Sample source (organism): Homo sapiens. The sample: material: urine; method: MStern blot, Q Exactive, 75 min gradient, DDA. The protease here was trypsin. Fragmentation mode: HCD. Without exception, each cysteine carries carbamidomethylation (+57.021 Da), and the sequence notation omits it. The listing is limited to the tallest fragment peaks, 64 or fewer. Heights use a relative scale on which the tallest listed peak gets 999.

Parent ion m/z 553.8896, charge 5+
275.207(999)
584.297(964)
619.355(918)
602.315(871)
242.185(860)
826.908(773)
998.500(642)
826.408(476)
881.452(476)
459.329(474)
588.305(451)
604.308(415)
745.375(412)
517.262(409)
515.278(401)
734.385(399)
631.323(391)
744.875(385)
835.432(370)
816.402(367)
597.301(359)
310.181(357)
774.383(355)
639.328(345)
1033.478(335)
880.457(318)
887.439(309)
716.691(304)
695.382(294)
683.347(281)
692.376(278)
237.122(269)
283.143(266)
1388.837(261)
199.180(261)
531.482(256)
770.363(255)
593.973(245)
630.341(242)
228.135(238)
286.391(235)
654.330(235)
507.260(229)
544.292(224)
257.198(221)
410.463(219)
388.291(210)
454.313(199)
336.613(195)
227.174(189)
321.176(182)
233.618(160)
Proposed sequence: DALKSSVDAVKYFGKGTYTDCAIKK, probability 99%
PTMs: only the fixed ones
Precursor error: +0.4 ppm
Explained intensity: 59%
Bonds covered: 14 of 24
Source protein: Collagen alpha-1(VI) chain (COL6A1, P12109)
Position in protein: 111-135
Taxon: Homo sapiens
Measured neutral mass: 2764.412 Da
Annotation:
275.207(999) y2
584.297(964) b6-H2O
619.355(918) y5
602.315(871) b6
242.185(860) int(LK)
826.908(773) y14++ isotope
998.500(642) y8
826.408(476) y14++
881.452(476) y15-H2O++
459.329(474) y4
588.305(451) ?
604.308(415) ?
745.375(412) y13++ isotope
517.262(409) ?
515.278(401) b5
734.385(399) y6
631.323(391) ?
744.875(385) y13++
835.432(370) y7
816.402(367) b8
597.301(359) ?
310.181(357) y5++
774.383(355) ?
639.328(345) b12++
1033.478(335) ?
880.457(318) ?
887.439(309) b9
716.691(304) ?
695.382(294) ?
683.347(281) ?
692.376(278) ?
237.122(269) ?
283.143(266) ?
1388.837(261) ?
199.180(261) ?
531.482(256) ?
770.363(255) ?
593.973(245) y15+++
630.341(242) b12-H2O++
228.135(238) ?
286.391(235) ?
654.330(235) ?
507.260(229) ?
544.292(224) ?
257.198(221) y2-H2O
410.463(219) ?
388.291(210) y3
454.313(199) ?
336.613(195) ?
227.174(189) ?
321.176(182) ?
233.618(160) ?